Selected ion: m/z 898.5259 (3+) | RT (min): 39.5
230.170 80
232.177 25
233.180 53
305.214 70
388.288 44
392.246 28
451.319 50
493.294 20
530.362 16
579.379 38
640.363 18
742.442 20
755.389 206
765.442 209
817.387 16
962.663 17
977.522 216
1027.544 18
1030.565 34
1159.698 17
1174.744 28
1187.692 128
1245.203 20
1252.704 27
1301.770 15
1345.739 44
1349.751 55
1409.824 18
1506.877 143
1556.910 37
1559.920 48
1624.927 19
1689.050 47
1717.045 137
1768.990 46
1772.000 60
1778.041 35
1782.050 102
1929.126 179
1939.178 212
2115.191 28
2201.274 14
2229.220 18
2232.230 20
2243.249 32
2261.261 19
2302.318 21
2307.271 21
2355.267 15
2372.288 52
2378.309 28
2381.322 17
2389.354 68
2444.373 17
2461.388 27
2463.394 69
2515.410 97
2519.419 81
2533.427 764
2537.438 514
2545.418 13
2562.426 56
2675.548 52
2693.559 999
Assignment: (tmtpro)-STFDK(tmtpro)PK(tmtpro)PDGEQK(tmtpro)
P(correct): 0.99
PTMs: a TMTpro tag on the N-terminus, a TMTpro tag on K5, a TMTpro tag on K7 and a TMTpro tag on K13
Molecular formula: C96[13C]28H201N21[15N]8O35
Monoisotopic mass: 2692.5542 Da
Source protein: Neurabin-1 (Ppp1r9a, O35867)
Residues whose order the peaks leave open: P8-D9, G10-E11
Interpreted peaks: 305.21 is whole tag | 392.25 is b1 | 451.32 is y1 | 493.29 is b2 | 579.38 is y2 | 640.36 is b3 | 742.44 is internal-PK(tmtpro)PD | 755.39 is b4 | 765.44 is y4 | 962.66 is internal-K(tmtpro)PK(tmtpro) | 977.52 is y6 | 1159.70 is a5 | 1187.69 is b5 | 1409.82 is y7 | 1506.88 is y8 | 1689.05 is a7 | 1717.05 is b7 | 1929.13 is b9 | 1939.18 is y9 | 2115.19 is b11 | 2201.27 is y11 | 2243.25 is b12 | 2302.32 is y12 | 2693.56 is p

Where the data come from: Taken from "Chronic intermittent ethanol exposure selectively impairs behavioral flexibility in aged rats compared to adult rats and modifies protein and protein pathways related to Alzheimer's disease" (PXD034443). The sample was taken from Rattus norvegicus. Sample details: material: hippocampus; time: aged (70 weeks old at start); tmt mix: ethanol gavage and water gavage rats; fraction: 9. Protein cleavage by trypsin. Acquisition was done on Q Exactive HF.